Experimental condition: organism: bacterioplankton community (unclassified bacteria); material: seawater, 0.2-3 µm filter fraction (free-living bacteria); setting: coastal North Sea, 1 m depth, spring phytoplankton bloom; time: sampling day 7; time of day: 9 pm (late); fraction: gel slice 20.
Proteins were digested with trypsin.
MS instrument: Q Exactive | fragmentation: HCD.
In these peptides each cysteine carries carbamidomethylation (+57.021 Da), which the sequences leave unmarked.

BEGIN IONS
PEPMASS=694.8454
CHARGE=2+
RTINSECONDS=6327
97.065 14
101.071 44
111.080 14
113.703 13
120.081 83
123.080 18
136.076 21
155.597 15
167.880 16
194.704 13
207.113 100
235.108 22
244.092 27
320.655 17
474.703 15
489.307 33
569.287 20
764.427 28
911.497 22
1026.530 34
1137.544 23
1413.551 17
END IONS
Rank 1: SFQDFFQLQTK (prob. 99%)
PTMs: none; Molecular formula: C65H93N15O19; Explained intensity: 72%; Bonds covered: 5 of 10; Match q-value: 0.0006; Order taken from the database: S1-F2, F6-Q7, L8-K11
Peak labels: y4 = 489.307; y6 = 764.427; y7 = 911.497; y8 = 1026.530; b2 = 235.108; y9-NH3 = 1137.544; y9-NH3^2 = 569.287; a2 = 207.113; QD internal = 244.092; immonium Q = 101.071; immonium F = 120.081